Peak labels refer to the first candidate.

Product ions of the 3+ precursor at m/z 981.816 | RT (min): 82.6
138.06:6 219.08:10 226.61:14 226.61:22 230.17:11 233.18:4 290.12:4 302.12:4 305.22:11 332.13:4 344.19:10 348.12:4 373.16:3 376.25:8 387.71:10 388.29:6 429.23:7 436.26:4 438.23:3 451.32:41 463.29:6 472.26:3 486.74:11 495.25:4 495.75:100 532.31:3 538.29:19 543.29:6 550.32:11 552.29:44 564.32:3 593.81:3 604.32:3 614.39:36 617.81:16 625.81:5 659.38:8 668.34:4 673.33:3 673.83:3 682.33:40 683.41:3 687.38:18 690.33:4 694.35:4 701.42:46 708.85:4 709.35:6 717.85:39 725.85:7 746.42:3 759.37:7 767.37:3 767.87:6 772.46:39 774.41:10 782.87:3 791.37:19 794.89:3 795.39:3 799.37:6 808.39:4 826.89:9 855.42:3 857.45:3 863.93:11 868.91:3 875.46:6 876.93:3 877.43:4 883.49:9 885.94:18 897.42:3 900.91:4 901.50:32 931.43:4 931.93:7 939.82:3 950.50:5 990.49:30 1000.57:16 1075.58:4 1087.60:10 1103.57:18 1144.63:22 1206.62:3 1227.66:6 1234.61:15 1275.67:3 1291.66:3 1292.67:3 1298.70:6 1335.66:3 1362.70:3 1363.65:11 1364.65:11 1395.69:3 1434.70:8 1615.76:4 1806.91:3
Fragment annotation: y1 at 451.32; y2 at 614.39; y3 at 701.42; y4 at 772.46; y5 at 901.50; y6 at 1000.57; y7 at 1087.60; y8 at 1144.63; y9 at 1291.66; y10 at 1362.70; b1 at 376.25; b2 at 463.29; b3 at 550.32; b4 at 687.38; b4(2+) at 344.19; b5 at 774.41; b5(2+) at 387.71; b6 at 875.46; b6(2+) at 438.23; b7 at 990.49; b7(2+) at 495.75; b8 at 1103.57; b8(2+) at 552.29; b9 at 1234.61; b9(2+) at 617.81; b10 at 1363.65; b10(2+) at 682.33; b11 at 1434.70; b11(2+) at 717.85; b12(2+) at 791.37; b13(2+) at 826.89; y3-H2O at 683.41; y5-H2O at 883.49; y9-CH4SO at 1227.66; y10-CH4SO at 1298.70; b3-H2O at 532.31; b6-H2O at 857.45; b6-H2O(2+) at 429.23; b7-H2O(2+) at 486.74; b8-H2O(2+) at 543.29; b10-H2O(2+) at 673.33; b11-H2O(2+) at 708.85; a4 at 659.38; a5 at 746.42; a8 at 1075.58; a9 at 1206.62; a10 at 1335.66; AM(ox) internal at 219.08; AM(ox)A internal at 290.12; MEA internal at 332.13; EAM(ox) internal at 348.12; cleaved tag at 305.22; b10-H2O(2+) 13C at 673.83; b11-H2O(2+) 13C at 709.35; y9 13C at 1292.67; b10 13C at 1364.65
ID: (tmtpro)-ASSHSTDLMEAM(ox)AM(ox)GSVEASYK(tmtpro) (prob. 0.99)
PTMs: a TMTpro tag on the N-terminus, oxidation on M12, oxidation on M14 and a TMTpro tag on K22; Elemental formula: C110[13C]14H201N27[15N]4O44S3; Calculated mass: 2942.3957 Da; Intensity explained: 77%; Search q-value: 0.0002; Precursor neutral mass: 2942.426 Da

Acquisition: Sample organism: Mus musculus. Neocortex tissue fractions run on short gels, in-gel trypsin digestion, TMT 18-plex labelling, pooling, basic pH reverse phase fractionation, nano C18 LC-MS/MS (90 min gradient) in data-dependent HCD mode on an Orbitrap. The sample: run type: fraction series; material: neocortex; fraction: basic pH fraction 54. The protease here was trypsin. These are HCD spectra acquired on Orbitrap Exploris 480.